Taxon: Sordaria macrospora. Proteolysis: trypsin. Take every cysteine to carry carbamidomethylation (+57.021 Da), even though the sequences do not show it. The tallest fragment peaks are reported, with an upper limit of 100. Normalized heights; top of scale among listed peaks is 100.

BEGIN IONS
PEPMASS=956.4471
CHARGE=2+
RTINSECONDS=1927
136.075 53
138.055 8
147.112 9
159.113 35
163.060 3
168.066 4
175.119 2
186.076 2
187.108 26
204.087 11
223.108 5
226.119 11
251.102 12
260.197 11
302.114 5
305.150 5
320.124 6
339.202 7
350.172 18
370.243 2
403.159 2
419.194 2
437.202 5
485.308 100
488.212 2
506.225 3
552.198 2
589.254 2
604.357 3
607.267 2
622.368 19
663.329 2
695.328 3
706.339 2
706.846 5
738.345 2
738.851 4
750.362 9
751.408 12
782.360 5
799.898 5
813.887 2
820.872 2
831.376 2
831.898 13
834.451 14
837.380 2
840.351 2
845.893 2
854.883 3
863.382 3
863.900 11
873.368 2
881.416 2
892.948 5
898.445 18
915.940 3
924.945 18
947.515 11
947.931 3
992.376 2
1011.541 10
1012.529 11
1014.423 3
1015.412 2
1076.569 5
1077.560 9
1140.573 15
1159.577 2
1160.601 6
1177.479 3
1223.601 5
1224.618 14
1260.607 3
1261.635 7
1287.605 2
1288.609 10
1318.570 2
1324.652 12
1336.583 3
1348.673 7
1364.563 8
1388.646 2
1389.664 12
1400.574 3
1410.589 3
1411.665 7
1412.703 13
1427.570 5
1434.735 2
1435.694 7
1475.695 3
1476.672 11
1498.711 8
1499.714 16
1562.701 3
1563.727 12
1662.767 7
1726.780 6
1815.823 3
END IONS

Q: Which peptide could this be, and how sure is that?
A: SVYSSTM[+15.9949]ELM[+15.9949]EHPQIK
Match confidence: 99%

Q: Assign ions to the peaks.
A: 136.075 is immonium Y | 147.112 is y1 | 159.113 is a2 | 187.108 is b2 | 223.108 is int YS-CO | 226.119 is int PQ | 251.102 is int YS | 260.197 is y2 | 339.202 is int PQI | 350.172 is b3 | 370.243 is y3-H2O | 419.194 is b4-H2O | 437.202 is b4 | 485.308 is y4 | 506.225 is b5-H2O | 607.267 is b6-H2O | 622.368 is y5 | 738.345 is y12^2+ | 751.408 is y6 | 834.451 is y7-CH4SO | 854.883 is y14-NH3^2+ | 863.382 is y14^2+ | 881.416 is y7-NH3 | 898.445 is y7 | 947.931 is parent-NH3^2+ | 1011.541 is y8 | 1076.569 is y9-CH4SO | 1140.573 is y9 | 1223.601 is y10-CH4SO | 1287.605 is y10 | 1324.652 is y11-CH4SO | 1388.646 is y11 | 1427.570 is b12 | 1475.695 is y12 | 1498.711 is y13-CH4SO | 1562.701 is y13

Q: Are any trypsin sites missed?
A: Count: 0.